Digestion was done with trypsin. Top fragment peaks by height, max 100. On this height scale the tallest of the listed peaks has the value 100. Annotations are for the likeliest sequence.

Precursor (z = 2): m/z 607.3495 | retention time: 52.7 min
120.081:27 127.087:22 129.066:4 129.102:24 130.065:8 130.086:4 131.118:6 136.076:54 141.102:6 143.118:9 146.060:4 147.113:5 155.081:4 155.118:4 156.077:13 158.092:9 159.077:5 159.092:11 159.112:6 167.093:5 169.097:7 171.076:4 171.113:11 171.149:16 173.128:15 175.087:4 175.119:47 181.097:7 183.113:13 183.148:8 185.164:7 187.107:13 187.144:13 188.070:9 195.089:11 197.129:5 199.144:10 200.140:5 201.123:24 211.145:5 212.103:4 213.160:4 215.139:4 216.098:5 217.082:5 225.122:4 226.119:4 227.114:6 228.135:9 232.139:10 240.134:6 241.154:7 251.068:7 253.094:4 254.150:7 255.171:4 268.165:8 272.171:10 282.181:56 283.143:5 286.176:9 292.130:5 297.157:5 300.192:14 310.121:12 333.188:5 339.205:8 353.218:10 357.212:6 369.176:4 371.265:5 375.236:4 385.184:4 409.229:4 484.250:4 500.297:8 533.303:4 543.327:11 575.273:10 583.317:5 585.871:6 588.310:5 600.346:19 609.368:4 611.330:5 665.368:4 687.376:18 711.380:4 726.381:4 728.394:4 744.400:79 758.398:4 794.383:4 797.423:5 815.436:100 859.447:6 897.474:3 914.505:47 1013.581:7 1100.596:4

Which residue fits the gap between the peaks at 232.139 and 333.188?
That is a gap of 101.049, so it matches threonine (T) (residue mass 101.048).

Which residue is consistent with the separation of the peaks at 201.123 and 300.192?
That is a gap of 99.069, so it matches valine (V) (residue mass 99.068).

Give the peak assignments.
int(GP-CO) 127.087, int(AG) 129.066, int(VA-CO) 143.118, int(GP) 155.081, y1-NH3 158.092, int(TG) 159.077, int(SV-CO) 159.112, int(SV-H2O) 169.097, int(VA) 171.113, int(VV-CO) 171.149, a2 173.128, y1 175.119, b2-H2O 183.113, int(PL-CO) 183.148, int(SV) 187.107, int(LT-CO) 187.144, int(LT-H2O) 197.129, int(VV) 199.144, b2 201.123, int(PL) 211.145, int(LT) 215.139, int(AGS) 216.098, int(VAG) 228.135, y2 232.139, int(GPL) 268.165, b3-H2O 282.181, int(SVV) 286.176, b3 300.192, y3 333.188, int(SVVA) 357.212, y5 543.327, y6-NH3 583.317, y6 600.346, y7 687.376, y8 744.400, y9-H2O 797.423, y9 815.436, y10-NH3 897.474, y10 914.505, y11 1013.581, y12 1100.596

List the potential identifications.
LSVVAGSGPLTGR [0.99]